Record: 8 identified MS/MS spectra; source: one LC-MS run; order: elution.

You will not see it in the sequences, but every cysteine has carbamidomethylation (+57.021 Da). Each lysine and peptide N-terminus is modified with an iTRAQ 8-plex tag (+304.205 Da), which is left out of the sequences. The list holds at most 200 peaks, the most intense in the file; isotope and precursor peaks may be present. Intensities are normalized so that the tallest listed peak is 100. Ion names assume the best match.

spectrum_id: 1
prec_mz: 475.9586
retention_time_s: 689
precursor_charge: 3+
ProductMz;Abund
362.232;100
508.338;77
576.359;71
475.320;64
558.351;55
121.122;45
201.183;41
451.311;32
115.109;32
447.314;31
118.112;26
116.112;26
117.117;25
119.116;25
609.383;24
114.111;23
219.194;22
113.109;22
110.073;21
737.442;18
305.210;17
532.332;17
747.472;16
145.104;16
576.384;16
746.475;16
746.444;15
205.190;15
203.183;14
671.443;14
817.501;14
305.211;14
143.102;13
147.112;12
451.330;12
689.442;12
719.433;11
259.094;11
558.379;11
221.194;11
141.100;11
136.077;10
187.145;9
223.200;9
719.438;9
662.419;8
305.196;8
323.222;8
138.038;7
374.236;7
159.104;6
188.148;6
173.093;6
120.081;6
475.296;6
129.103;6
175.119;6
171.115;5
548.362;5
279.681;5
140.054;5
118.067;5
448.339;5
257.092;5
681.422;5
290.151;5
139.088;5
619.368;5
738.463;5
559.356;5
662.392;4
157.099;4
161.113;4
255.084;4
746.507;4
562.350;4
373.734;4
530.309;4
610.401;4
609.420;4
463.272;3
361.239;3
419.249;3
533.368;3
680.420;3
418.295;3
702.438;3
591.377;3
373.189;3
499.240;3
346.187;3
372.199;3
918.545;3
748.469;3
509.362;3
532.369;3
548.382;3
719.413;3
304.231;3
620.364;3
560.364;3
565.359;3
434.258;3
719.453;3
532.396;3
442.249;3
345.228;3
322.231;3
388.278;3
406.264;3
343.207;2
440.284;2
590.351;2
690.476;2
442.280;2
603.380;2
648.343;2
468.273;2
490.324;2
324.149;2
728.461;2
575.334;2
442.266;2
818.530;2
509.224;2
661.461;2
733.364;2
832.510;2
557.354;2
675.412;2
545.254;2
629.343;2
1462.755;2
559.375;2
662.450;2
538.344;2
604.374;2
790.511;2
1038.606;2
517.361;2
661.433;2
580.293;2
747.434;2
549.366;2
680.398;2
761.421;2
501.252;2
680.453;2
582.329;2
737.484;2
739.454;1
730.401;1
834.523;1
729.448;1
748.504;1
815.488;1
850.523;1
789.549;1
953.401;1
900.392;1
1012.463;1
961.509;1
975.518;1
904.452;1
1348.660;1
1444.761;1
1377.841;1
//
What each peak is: 451.311 y1 +K, 508.338 y2 +G, 609.383 y3 +T, 305.196 y3++, 680.420 y4 +A, 737.442 y5 +G, 850.523 y6 +L, 362.232 b1 +G, 576.359 b3 +IT, 689.442 b4 +L, 746.475 b5 +G, 817.501 b6 +A, 918.545 b7 +T, 490.324 y2-H2O, 591.377 y3-H2O, 662.419 y4-H2O, 719.433 y5-H2O, 832.510 y6-H2O, 558.351 b3-H2O, 671.443 b4-H2O, 728.461 b5-H2O, 447.314 a2, 548.362 a3, 173.093 int(AT), 305.210 whole tag, 113.109 reporter, 114.111 reporter, 115.109 reporter, 116.112 reporter, 117.117 reporter, 118.112 reporter, 119.116 reporter, 121.122 reporter, 549.366 a3 13C, 559.356 b3-H2O 13C, 560.364 b3-H2O 13C2
Sequence: GITLGATGK
Confidence: confident, 99%
Chemical formula: C49[13C]14H112N16[15N]2O18
Calculated monoisotopic mass: 1424.8812 Da
Error: -19.1 ppm
Share of listed intensity explained: 52%
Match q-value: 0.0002
Protein's organism: Arachis hypogaea

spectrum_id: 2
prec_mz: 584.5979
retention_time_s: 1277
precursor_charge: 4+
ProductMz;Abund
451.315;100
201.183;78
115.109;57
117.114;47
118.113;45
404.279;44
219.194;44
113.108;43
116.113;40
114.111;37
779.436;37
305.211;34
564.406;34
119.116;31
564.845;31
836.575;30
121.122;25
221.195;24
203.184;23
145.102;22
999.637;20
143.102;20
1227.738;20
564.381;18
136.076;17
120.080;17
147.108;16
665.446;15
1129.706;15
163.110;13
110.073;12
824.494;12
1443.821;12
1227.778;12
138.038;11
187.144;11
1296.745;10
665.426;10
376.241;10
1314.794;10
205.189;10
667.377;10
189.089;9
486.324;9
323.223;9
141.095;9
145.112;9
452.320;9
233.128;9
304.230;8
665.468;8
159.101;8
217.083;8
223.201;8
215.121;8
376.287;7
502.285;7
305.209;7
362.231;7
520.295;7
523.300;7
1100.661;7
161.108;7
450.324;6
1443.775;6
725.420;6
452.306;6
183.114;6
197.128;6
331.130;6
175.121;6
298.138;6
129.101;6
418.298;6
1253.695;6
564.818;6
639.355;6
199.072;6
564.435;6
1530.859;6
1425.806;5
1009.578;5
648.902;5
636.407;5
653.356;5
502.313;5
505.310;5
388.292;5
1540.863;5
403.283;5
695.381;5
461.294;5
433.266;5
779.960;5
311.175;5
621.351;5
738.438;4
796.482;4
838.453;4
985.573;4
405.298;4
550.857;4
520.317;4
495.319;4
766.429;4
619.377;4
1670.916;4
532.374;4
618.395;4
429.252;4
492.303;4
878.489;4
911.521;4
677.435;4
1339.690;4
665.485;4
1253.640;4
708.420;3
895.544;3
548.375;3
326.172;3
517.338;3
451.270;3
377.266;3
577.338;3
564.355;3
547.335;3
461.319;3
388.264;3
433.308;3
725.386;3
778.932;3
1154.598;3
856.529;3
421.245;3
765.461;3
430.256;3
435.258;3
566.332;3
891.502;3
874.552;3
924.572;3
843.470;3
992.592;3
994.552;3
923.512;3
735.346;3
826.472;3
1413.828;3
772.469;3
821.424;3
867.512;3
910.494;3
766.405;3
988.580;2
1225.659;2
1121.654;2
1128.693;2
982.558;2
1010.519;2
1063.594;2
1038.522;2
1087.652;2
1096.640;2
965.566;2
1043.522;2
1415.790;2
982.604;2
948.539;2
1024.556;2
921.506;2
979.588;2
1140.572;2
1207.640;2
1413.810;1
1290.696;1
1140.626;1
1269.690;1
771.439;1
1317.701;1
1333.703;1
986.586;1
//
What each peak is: 451.315 y1 +K, 665.446 y3 +TL, 404.279 b1 +V, 836.575 b2 +K, 999.637 b3 +Y, 564.845 b4++ +E, 1227.738 b5 +V, 1443.821 b7 +SE, 779.436 b8++ +N, 433.308 y1-H2O, 874.552 y5-H2O, 982.604 b3-NH3, 1425.806 b7-H2O, 376.287 a1, 136.076 imm. Y, 305.211 whole tag, 113.108 reporter, 114.111 reporter, 115.109 reporter, 116.113 reporter, 117.114 reporter, 118.113 reporter, 119.116 reporter, 121.122 reporter, 452.320 y1 13C
Sequence: VKYEVSENLTLK
Confidence: confident, 99%
Chemical formula: C85[13C]21H179N24[15N]3O30
Calculated monoisotopic mass: 2334.3927 Da
Error: -12.9 ppm
Share of listed intensity explained: 42%
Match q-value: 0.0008
Protein's organism: Arachis hypogaea

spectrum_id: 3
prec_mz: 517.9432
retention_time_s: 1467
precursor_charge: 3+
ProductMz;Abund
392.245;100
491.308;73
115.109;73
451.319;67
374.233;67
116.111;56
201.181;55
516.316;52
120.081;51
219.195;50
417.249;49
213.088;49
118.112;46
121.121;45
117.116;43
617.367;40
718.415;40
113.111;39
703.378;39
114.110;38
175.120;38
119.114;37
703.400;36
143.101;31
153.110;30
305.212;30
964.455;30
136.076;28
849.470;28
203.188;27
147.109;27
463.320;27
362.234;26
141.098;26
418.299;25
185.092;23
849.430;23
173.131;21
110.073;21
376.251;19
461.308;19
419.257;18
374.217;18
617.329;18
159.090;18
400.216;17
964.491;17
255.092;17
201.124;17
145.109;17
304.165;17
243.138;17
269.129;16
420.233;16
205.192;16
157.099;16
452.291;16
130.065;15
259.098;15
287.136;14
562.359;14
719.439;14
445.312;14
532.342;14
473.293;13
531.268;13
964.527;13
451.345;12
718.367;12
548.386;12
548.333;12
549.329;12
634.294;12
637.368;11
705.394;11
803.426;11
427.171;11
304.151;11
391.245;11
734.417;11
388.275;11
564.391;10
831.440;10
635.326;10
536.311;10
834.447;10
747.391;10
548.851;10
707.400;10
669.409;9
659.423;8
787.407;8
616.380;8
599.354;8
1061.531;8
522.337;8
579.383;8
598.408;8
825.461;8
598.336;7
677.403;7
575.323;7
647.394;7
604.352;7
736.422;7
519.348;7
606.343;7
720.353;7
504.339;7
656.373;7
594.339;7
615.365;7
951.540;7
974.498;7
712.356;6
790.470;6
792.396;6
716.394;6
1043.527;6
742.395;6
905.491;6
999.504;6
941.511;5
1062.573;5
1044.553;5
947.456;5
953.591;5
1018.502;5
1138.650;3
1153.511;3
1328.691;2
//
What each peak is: 175.120 y1 +R, 304.165 y2 +E, 417.249 y3 +L, 516.316 y4 +V, 617.367 y5 +T, 718.415 y6 +T, 849.470 y7 +M, 964.491 y8 +D, 1061.531 y9 +P, 531.268 y9++, 392.245 b1 +S, 491.308 b2 +V, 703.400 b4 +PD, 834.447 b5 +M, 287.136 y2-NH3, 400.216 y3-NH3, 599.354 y5-H2O, 831.440 y7-H2O, 947.456 y8-NH3, 1043.527 y9-H2O, 473.293 b2-H2O, 463.320 a2, 305.212 whole tag, 113.111 reporter, 114.110 reporter, 115.109 reporter, 116.111 reporter, 117.116 reporter, 118.112 reporter, 119.114 reporter, 121.121 reporter
Sequence: SVPDMTTVLER
Confidence: confident, 99%
Chemical formula: C59[13C]7H114N17[15N]O22S
Calculated monoisotopic mass: 1550.8281 Da
Error: -13.1 ppm
Share of listed intensity explained: 40%
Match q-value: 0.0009

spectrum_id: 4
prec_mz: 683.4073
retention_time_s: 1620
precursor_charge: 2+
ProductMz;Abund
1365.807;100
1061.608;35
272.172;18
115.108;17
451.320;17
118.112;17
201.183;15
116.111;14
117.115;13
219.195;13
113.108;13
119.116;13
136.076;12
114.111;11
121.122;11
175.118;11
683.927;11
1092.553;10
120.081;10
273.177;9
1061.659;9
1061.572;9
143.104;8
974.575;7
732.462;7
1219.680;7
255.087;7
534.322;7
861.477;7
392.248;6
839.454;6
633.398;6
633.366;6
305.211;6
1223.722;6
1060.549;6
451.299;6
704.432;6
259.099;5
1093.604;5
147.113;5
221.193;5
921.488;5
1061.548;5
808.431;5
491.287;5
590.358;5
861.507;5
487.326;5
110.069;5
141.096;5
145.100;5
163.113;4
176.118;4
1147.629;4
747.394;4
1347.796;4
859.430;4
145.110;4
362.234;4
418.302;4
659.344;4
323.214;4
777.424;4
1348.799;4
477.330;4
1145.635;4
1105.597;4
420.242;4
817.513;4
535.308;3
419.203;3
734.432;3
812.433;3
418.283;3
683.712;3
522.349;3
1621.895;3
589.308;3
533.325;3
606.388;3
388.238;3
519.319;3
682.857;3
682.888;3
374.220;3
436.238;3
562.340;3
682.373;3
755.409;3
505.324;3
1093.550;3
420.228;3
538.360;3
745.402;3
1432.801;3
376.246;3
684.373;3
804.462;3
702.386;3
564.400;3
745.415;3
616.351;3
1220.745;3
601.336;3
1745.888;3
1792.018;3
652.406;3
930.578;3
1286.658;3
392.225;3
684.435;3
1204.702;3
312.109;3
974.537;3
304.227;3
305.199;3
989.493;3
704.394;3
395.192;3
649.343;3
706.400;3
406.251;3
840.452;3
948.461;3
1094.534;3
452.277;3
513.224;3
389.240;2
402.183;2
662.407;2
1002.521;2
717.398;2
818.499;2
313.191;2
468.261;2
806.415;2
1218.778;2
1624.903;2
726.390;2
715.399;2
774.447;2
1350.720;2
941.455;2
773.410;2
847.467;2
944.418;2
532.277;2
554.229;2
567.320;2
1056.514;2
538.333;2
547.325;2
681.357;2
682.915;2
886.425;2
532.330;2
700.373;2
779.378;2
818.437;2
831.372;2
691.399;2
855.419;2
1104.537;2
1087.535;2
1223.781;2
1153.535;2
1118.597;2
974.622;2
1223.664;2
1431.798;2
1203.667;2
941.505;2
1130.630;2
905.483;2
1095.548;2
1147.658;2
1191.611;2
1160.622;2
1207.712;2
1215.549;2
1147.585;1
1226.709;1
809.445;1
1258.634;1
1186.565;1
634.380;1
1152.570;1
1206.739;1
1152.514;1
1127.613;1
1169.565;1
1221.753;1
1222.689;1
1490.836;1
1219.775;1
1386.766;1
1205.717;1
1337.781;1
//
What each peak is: 175.118 y1 +R, 436.238 y3 +FN, 662.407 y5 +II, 804.462 y7 +AA, 861.507 y8 +G, 974.575 y9 +L, 392.248 b1 +S, 505.324 b2 +L, 562.340 b3 +G, 633.398 b4 +A, 704.432 b5 +A, 817.513 b6 +I, 930.578 b7 +I, 419.203 y3-NH3, 487.326 b2-H2O, 477.330 a2, 305.211 whole tag, 113.108 reporter, 114.111 reporter, 115.108 reporter, 116.111 reporter, 117.115 reporter, 118.112 reporter, 119.116 reporter, 121.122 reporter
Sequence: SLGAAIIFNR
Confidence: fairly confident, 90%
Chemical formula: C55[13C]7H104N17[15N]O16
Calculated monoisotopic mass: 1364.8083 Da
Error: -6.0 ppm
Share of listed intensity explained: 20%
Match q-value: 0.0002

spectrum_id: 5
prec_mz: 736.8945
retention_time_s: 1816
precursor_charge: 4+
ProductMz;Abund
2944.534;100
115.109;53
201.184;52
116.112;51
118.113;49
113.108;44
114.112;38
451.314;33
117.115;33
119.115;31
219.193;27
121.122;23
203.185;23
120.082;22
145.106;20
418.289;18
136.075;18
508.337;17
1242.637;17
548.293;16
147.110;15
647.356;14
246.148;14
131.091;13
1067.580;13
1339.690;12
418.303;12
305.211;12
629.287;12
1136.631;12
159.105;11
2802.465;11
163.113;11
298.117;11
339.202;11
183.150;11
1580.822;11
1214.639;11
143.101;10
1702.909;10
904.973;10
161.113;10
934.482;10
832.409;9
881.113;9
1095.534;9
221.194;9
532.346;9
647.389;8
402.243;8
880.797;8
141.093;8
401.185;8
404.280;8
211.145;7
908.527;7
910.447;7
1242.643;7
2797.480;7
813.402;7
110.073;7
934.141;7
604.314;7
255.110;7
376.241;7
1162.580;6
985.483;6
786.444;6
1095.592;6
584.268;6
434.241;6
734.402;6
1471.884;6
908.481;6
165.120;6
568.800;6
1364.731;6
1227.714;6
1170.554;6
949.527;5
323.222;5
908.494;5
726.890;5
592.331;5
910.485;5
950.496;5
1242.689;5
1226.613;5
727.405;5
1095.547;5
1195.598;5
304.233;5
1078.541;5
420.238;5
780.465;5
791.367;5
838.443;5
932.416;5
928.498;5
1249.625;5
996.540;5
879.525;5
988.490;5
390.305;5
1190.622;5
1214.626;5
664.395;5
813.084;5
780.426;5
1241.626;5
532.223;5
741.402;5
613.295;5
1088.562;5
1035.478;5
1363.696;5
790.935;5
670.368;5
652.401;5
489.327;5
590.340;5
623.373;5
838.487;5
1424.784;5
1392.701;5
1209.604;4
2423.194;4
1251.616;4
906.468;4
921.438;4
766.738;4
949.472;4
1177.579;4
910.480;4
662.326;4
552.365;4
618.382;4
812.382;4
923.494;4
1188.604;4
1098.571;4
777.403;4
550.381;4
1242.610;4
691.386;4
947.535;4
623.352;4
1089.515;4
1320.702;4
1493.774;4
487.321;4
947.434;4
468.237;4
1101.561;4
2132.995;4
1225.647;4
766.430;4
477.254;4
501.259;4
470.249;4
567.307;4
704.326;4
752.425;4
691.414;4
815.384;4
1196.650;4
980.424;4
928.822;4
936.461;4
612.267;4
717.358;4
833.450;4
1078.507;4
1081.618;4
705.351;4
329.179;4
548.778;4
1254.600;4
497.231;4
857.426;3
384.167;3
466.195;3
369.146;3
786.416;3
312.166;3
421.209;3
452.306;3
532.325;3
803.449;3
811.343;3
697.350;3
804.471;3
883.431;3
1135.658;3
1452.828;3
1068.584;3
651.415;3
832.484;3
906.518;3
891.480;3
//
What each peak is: 451.314 y1 +K, 508.337 y2 +G, 623.373 y3 +D, 908.494 y5 +RE, 1136.631 y7 +LD, 1364.731 y9 +LD, 803.449 y11++ +LQ, 1702.909 y12 +P, 766.738 y16+++, 418.303 b1 +I, 532.346 b2 +N, 647.356 b3 +D, 402.243 b4++ +R, 1095.592 b6 +YE, 548.293 b6++, 1242.643 b7 +F, 1339.690 b8 +P, 726.890 b9++ +L, 1580.822 b10 +Q, 790.935 b10++, 904.973 b12++ +LD, 813.084 b17+++, 734.402 y4-H2O, 891.480 y5-NH3, 786.444 b4-NH3, 1078.541 b6-NH3, 838.443 b11-H2O++, 1088.562 b15-NH3++, 390.305 a1, 1067.580 a6, 1214.639 a7, 339.202 int(PLQ), 136.075 imm. Y, 305.211 whole tag, 113.108 reporter, 114.112 reporter, 115.109 reporter, 116.112 reporter, 117.115 reporter, 118.113 reporter, 119.115 reporter, 121.122 reporter, 1068.584 a6 13C
Sequence: INDRYEFPLQLDLDREDGK
Confidence: confident, 99%
Chemical formula: C116[13C]14H206N34[15N]2O41
Calculated monoisotopic mass: 2943.5552 Da
Error: -2.1 ppm
Share of listed intensity explained: 37%
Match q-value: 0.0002

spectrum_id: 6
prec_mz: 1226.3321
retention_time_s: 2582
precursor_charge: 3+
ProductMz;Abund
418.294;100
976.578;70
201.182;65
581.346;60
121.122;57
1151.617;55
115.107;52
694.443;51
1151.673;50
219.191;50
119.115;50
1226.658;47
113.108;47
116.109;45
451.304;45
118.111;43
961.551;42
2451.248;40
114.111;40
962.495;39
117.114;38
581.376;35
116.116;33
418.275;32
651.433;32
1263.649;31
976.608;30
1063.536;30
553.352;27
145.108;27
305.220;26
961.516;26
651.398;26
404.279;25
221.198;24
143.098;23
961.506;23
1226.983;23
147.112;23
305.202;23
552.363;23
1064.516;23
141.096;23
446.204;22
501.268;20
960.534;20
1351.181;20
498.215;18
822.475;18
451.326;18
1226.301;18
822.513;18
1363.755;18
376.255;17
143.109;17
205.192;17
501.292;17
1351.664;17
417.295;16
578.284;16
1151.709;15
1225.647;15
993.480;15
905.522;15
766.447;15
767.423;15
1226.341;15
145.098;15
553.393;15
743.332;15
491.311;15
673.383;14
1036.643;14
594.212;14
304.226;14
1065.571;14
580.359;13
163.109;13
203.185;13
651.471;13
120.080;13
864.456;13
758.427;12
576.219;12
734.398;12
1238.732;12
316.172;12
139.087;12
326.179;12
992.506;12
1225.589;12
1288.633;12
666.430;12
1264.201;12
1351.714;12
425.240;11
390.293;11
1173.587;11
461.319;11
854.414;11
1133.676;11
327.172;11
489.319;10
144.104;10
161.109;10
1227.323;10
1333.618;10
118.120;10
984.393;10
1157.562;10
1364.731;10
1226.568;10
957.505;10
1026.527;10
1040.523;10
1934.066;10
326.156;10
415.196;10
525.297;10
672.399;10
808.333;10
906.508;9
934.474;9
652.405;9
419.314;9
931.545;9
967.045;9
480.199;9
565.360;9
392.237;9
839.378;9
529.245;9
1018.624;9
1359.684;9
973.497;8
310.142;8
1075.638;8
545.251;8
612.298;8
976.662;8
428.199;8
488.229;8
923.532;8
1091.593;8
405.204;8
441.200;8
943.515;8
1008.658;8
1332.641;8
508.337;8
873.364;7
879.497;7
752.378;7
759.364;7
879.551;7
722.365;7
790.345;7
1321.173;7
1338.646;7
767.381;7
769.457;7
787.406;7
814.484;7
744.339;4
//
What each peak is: 451.326 y1 +K, 552.363 y2 +T, 651.433 y3 +V, 766.447 y4 +D, 879.551 y5 +L, 976.608 y6 +P, 967.045 y11++, 1263.649 y16++, 1321.173 y17++ +D, 418.294 b1 +L, 694.443 b3 +YI, 822.513 b4 +Q, 923.532 b5 +T, 1036.643 b6 +I, 1151.673 b7 +D, 1363.755 b9 +PD, 1351.181 b17++, 905.522 b5-H2O, 906.508 b5-NH3, 1018.624 b6-H2O, 425.240 int(PLDV), 441.200 int(IDPD), 594.212 int(PDHED), 113.108 reporter, 114.111 reporter, 115.107 reporter, 116.109 reporter, 116.116 reporter, 117.114 reporter, 118.111 reporter, 118.120 reporter, 119.115 reporter, 121.122 reporter
Sequence: LYIQTIDPDHEDKFDFDPLDVTK
Confidence: confident, 99%
Chemical formula: C147[13C]21H258N37[15N]3O51
Calculated monoisotopic mass: 3675.9440 Da
Error: +8.3 ppm
Share of listed intensity explained: 31%
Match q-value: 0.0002
Protein's organism: Arachis hypogaea

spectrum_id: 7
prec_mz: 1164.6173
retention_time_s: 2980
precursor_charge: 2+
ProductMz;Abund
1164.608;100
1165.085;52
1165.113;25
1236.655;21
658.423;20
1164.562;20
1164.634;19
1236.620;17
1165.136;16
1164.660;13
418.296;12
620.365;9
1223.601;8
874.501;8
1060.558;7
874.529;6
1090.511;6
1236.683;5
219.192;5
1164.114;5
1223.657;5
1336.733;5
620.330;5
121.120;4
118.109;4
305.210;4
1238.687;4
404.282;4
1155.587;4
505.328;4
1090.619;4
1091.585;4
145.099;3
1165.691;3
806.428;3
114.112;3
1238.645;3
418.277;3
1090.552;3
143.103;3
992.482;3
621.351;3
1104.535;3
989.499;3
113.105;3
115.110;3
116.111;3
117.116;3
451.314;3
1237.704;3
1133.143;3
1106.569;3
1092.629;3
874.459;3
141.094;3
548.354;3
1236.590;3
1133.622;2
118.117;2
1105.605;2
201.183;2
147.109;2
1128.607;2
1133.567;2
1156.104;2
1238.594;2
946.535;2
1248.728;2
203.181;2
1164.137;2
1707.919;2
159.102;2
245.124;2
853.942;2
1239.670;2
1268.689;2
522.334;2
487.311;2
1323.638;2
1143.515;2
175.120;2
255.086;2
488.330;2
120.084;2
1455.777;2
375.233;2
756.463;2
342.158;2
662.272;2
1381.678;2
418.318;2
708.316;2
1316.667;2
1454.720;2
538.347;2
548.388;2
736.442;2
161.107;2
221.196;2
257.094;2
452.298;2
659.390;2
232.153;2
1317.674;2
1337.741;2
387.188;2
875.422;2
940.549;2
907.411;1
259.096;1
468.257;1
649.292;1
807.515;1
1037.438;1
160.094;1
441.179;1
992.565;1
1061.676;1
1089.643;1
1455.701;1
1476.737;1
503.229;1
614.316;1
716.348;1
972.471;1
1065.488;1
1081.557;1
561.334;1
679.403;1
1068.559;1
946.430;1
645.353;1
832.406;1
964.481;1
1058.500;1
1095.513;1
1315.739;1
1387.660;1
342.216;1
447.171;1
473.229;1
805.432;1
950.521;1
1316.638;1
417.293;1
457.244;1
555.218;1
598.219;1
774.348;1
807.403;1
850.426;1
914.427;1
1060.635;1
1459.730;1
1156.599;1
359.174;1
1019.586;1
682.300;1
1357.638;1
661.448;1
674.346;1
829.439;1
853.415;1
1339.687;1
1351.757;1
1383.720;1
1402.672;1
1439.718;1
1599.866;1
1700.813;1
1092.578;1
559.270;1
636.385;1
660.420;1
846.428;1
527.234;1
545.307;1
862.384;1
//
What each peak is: 175.120 y1 +R, 375.233 y3 +IS, 658.423 y6 +GIL, 874.501 y8 +TD, 1060.558 y10 +AD, 1336.733 y12 +LY, 418.296 b1 +I, 505.328 b2 +S, 620.365 b3 +D, 806.428 b5 +GE, 992.482 b6 +W, 1105.605 b7 +L, 1339.687 b9 +YA, 1454.720 b10 +D, 245.124 y2-NH3, 846.428 y15-NH3++, 487.311 b2-H2O, 1155.587 prec-H2O++, 1156.104 prec-NH3++, 1164.608 prec++, 387.188 int(TDGI), 113.105 reporter, 114.112 reporter, 115.110 reporter, 116.111 reporter, 117.116 reporter, 118.109 reporter, 118.117 reporter, 121.120 reporter, 1156.599 prec-NH3++ 13C, 1337.741 y12 13C
Sequence: ISDGEWLYADTDGILISR
Confidence: confident, 99%
Chemical formula: C97[13C]7H162N25[15N]O34
Calculated monoisotopic mass: 2327.1952 Da
Error: +10.7 ppm
Share of listed intensity explained: 32%
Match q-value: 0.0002
Protein's organism: Arachis hypogaea

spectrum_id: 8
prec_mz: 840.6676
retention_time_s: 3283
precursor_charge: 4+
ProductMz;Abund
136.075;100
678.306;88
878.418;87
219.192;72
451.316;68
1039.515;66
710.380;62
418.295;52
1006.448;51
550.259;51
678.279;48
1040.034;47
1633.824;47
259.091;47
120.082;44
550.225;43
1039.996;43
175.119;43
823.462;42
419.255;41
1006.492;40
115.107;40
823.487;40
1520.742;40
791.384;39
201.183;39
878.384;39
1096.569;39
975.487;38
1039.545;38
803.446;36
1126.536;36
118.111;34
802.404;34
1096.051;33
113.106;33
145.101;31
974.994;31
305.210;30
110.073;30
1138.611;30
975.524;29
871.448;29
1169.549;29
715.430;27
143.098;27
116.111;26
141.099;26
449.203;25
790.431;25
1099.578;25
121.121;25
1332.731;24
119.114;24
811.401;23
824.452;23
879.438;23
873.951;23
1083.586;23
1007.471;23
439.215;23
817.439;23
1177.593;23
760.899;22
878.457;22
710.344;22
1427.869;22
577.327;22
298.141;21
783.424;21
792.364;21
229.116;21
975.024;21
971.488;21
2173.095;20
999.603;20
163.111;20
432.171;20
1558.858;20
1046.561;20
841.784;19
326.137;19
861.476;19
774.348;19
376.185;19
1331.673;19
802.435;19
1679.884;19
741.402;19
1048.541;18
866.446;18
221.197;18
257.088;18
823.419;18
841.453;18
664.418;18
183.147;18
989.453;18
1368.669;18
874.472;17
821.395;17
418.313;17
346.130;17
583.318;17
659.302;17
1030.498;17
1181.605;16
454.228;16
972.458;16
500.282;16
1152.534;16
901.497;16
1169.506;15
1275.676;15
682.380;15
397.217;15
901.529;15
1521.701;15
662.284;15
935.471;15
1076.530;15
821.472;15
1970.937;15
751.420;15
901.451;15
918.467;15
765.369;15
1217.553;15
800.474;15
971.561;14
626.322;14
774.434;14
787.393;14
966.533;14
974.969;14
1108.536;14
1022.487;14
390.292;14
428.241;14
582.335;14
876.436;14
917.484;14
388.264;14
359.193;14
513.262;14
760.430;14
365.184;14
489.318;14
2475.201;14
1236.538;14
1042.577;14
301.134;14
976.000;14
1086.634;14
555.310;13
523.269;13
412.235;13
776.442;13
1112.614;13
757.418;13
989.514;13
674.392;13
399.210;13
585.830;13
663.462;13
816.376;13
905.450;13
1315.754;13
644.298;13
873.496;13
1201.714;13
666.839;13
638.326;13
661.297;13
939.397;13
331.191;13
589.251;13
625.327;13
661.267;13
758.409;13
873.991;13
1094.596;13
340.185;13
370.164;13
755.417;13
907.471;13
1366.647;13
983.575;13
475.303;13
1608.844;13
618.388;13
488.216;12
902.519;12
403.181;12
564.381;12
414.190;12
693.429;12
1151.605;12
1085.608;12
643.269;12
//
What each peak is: 175.119 y1 +R, 678.306 y5, 791.384 y6 +L, 878.418 y7 +S, 1006.492 y8 +Q, 1169.549 y9 +Y, 419.255 b1 +N, 710.380 b3 +YQ, 823.462 b4 +I, 1138.611 b7 +PFA, 1275.676 b8 +H, 1520.742 b11 +GMG, 760.899 b11++, 1633.824 b12 +L, 817.439 b12++, 917.484 b14++ +IS, 974.994 b15++ +D, 1039.515 b16++ +E, 1096.051 b17++ +L, 1177.593 b18++ +Y, 432.171 y3-NH3, 661.267 y5-NH3, 774.348 y6-NH3, 989.453 y8-NH3, 1152.534 y9-NH3, 902.519 b5-H2O, 1030.498 b16-H2O++, 2173.095 b17-H2O, 682.380 a3, 110.073 imm. H, 136.075 imm. Y, 305.210 whole tag, 113.106 reporter, 115.107 reporter, 116.111 reporter, 118.111 reporter, 119.114 reporter, 121.121 reporter
Sequence: NYQIPFAHGMGLISDELYQSLQTNCR
Confidence: confident, 99%
Chemical formula: C140[13C]7H227N40[15N]O45S2
Calculated monoisotopic mass: 3358.6381 Da
Error: +0.9 ppm
Share of listed intensity explained: 29%
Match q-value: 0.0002

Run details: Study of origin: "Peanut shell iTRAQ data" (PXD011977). Sample origin: Arachis hypogaea. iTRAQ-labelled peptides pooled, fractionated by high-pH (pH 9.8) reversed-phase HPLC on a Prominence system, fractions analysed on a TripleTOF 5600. Conditions of this sample: run type: fraction series; material: shell; extract: high-pH reversed-phase peptide fraction; itraq channels: mixed treatment conditions. Protease for the digest: trypsin. These spectra were measured on TripleTOF 5600.